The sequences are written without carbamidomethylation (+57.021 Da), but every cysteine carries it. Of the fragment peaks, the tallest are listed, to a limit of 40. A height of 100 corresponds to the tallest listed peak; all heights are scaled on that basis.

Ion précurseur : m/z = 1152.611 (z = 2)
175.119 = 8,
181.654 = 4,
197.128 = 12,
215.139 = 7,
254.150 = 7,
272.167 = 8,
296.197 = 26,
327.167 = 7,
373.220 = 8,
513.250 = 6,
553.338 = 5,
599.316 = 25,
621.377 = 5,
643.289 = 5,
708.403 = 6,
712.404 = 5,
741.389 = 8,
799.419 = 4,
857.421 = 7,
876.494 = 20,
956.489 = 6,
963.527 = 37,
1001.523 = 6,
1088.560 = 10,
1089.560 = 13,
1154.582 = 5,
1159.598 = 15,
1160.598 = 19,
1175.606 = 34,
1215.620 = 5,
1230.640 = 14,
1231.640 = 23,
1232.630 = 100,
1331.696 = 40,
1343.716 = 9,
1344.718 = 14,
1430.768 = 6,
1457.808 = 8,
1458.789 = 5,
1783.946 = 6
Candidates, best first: {"GLTYSPTGALLAASTTSLPETPR": 0.99}
Chemical formula: C101H166N26O35
Calculated monoisotopic mass: 2303.2009 Da
Bond coverage: 11 of 22
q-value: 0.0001
Neutral mass: 2303.207 Da
Order taken from the database: G1-L10, P19-E20
Matched peaks:
175.119: y1
254.150: b3-H2O
272.167: y2
327.167: int PTGA
373.220: y3
553.338: int PTGALL
599.316: y5
712.404: y6
799.419: y7
1001.523: y9
1088.560: y10
1089.560: y10 isotope
1159.598: y11
1160.598: y11 isotope
1230.640: y12
1343.716: y13
1344.718: y13 isotope

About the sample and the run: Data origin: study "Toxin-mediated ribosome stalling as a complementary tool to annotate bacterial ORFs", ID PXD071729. organism=Mycobacterium tuberculosis H37Rv. The proteins had been digested by trypsin. Instrument used: Orbitrap Eclipse.